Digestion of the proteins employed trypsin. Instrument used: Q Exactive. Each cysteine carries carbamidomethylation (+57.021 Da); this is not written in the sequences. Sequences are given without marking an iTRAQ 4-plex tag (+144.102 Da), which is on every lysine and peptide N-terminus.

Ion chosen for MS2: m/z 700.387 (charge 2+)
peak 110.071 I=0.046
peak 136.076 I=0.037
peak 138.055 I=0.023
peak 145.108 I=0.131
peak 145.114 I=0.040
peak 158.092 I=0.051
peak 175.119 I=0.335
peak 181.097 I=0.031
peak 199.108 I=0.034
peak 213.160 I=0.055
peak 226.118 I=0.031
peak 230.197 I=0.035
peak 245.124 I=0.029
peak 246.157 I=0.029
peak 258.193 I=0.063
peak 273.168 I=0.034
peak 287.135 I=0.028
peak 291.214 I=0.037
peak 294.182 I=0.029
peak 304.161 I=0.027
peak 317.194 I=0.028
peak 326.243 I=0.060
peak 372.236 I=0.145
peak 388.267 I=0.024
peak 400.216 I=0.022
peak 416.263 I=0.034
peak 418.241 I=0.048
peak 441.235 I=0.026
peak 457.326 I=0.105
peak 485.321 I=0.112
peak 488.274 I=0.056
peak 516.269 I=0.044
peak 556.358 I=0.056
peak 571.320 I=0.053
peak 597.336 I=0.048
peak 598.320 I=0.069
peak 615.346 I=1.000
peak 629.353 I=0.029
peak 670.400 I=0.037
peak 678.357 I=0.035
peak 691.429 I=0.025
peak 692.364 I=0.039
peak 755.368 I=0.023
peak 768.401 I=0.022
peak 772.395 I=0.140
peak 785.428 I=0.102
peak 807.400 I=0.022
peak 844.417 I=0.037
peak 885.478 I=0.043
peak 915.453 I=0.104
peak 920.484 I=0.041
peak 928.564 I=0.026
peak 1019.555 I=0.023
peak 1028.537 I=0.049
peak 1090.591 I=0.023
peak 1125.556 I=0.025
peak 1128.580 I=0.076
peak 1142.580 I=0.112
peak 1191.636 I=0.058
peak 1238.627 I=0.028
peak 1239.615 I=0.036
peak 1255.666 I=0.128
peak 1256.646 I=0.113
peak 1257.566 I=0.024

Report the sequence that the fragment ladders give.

Charge 2+ and m/z 700.387 put the neutral mass of the precursor at 1398.759 Da.

From the C-terminus, the y series, with water plus one proton (19.018) as its origin:
y1 175.119: +156.101 = R
y2 304.161: +129.042 = E
y(n) 615.346: +311.185 = a gap, not read here
y(n) 844.417: +229.071 = possibly D + N
y(n) 915.453: +71.036 = A
y(n) 1028.537: +113.084 = L/I
y(n) 1142.580: +114.043 = N
Last y -> MH+ (whole peptide): 257.19 = L/I with the terminal +144.10

b series read N-terminus first; origin at a proton (1.007):
b1 258.193: +257.186 = L/I with the terminal +144.10
b2 372.236: +114.043 = N
b3 485.321: +113.085 = L/I
b4 556.358: +71.037 = A
b5 670.400: +114.042 = N
b6 785.428: +115.028 = D

Partial sequence: LNLAND[311.185]ER. L is written for L/I.

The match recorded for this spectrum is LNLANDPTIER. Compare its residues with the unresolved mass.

The gap of 311.185 is PTI, calculated 311.185.
The peptide's calculated mass is 1398.759 Da.

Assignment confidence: 99%
Matched peaks: {"615.346": "y5", "175.119": "y1", "372.236": "b2", "145.108": "cleaved tag", "1142.580": "y10", "485.321": "b3", "457.326": "a3", "915.453": "y8", "785.428": "b6", "598.320": "y5-NH3", "258.193": "b1", "556.358": "b4", "158.092": "y1-NH3", "1028.537": "y9", "597.336": "y5-H2O", "844.417": "y7", "670.400": "b5", "230.197": "a1", "199.108": "PT internal", "181.097": "PT-H2O internal", "287.135": "y2-NH3", "304.161": "y2", "441.235": "PTIE internal", "1125.556": "y10-NH3", "768.401": "b6-NH3", "400.216": "y3-NH3"}